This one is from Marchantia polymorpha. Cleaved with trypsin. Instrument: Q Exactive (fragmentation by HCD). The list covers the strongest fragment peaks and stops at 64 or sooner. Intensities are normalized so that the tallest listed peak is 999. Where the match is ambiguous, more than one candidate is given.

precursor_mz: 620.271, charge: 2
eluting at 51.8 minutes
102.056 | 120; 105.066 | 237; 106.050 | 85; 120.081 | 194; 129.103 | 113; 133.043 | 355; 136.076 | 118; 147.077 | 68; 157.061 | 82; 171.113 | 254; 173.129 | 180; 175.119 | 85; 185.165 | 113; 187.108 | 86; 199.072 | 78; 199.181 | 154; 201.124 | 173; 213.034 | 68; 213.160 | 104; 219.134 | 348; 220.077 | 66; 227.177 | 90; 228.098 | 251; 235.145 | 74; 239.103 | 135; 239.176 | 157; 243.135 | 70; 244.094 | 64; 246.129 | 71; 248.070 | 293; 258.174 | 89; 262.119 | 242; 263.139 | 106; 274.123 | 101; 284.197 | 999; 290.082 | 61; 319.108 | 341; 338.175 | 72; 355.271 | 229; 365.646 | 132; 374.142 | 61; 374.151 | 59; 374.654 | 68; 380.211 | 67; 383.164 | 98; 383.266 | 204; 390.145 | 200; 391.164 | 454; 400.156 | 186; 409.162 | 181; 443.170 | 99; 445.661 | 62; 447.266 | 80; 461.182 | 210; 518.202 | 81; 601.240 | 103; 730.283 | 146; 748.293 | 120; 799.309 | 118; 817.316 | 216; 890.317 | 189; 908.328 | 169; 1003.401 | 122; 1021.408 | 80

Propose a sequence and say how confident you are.
SC(+57.02)AAAGTEC(+57.02)LIS
Conf.: 0.99

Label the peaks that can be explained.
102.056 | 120 [immonium E]; 105.066 | 237 [unassigned]; 106.050 | 85 [y1]; 120.081 | 194 [unassigned]; 129.103 | 113 [unassigned]; 133.043 | 355 [immonium C(cam)]; 136.076 | 118 [unassigned]; 147.077 | 68 [unassigned]; 157.061 | 82 [unassigned]; 171.113 | 254 [unassigned]; 173.129 | 180 [unassigned]; 175.119 | 85 [unassigned]; 185.165 | 113 [unassigned]; 187.108 | 86 [unassigned]; 199.072 | 78 [unassigned]; 199.181 | 154 [unassigned]; 201.124 | 173 [y2-H2O]; 213.034 | 68 [unassigned]; 213.160 | 104 [unassigned]; 219.134 | 348 [y2]; 220.077 | 66 [a2]; 227.177 | 90 [unassigned]; 228.098 | 251 [unassigned]; 235.145 | 74 [unassigned]; 239.103 | 135 [unassigned]; 239.176 | 157 [unassigned]; 243.135 | 70 [unassigned]; 244.094 | 64 [unassigned]; 246.129 | 71 [unassigned]; 248.070 | 293 [b2]; 258.174 | 89 [unassigned]; 262.119 | 242 [unassigned]; 263.139 | 106 [unassigned]; 274.123 | 101 [unassigned]; 284.197 | 999 [unassigned]; 290.082 | 61 [unassigned]; 319.108 | 341 [b3]; 338.175 | 72 [unassigned]; 355.271 | 229 [unassigned]; 365.646 | 132 [unassigned]; 374.142 | 61 [unassigned]; 374.151 | 59 [int C(+57.02)AAA]; 374.654 | 68 [unassigned]; 380.211 | 67 [unassigned]; 383.164 | 98 [unassigned]; 383.266 | 204 [unassigned]; 390.145 | 200 [b4]; 391.164 | 454 [unassigned]; 400.156 | 186 [unassigned]; 409.162 | 181 [unassigned]; 443.170 | 99 [b5-H2O]; 445.661 | 62 [unassigned]; 447.266 | 80 [unassigned]; 461.182 | 210 [b5]; 518.202 | 81 [b6]; 601.240 | 103 [b7-H2O]; 730.283 | 146 [b8-H2O]; 748.293 | 120 [b8]; 799.309 | 118 [unassigned]; 817.316 | 216 [unassigned]; 890.317 | 189 [b9-H2O]; 908.328 | 169 [b9]; 1003.401 | 122 [b10-H2O]; 1021.408 | 80 [b10]

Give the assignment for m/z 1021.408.
The ion b10 accounts for m/z 1021.408: the first 10 residues (SCAAAGTECL), charge 1+.

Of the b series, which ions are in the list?
b2, b3, b4, b5, b6, b8, b9 and b10.

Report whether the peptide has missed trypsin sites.
None were missed.

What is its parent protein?
Trypsin (P00761, Sus scrofa), residues 116 to 127.